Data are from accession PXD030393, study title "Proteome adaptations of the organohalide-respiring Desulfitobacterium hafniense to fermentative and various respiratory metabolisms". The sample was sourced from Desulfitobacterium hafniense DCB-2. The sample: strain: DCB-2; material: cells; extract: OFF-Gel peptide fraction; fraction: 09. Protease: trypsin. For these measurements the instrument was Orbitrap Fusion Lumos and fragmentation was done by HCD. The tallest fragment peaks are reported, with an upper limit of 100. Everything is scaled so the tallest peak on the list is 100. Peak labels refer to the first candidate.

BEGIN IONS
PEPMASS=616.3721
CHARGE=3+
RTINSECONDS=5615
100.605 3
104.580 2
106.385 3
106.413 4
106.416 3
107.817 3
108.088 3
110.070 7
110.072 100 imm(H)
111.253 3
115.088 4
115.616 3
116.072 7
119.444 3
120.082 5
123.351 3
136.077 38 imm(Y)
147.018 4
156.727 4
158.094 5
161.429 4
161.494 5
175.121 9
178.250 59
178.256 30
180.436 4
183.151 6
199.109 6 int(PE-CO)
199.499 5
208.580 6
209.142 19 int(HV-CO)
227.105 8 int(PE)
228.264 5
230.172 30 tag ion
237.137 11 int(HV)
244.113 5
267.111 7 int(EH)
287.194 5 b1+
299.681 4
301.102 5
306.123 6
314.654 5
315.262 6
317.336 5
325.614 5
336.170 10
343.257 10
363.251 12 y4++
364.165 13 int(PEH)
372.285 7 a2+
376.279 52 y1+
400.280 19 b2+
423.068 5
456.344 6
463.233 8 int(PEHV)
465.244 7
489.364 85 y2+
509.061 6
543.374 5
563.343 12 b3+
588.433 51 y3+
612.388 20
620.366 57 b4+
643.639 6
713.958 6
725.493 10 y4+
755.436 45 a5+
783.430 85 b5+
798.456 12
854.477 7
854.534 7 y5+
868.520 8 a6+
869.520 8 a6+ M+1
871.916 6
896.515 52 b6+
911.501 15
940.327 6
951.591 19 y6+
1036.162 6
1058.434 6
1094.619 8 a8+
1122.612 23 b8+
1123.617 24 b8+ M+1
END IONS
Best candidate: [TMT6plex]-GLYGYLPEHVIK[TMT6plex] (99%)
Modified residues: a TMT 6/10/11-plex tag on the N-terminus and a TMT 6/10/11-plex tag on K12
Calculated monoisotopic mass: 1846.0759 Da
Mass error: +10.1 ppm
Share of listed intensity explained: 68%
Species: Desulfitobacterium hafniense
Specificity: one end was not made by the enzyme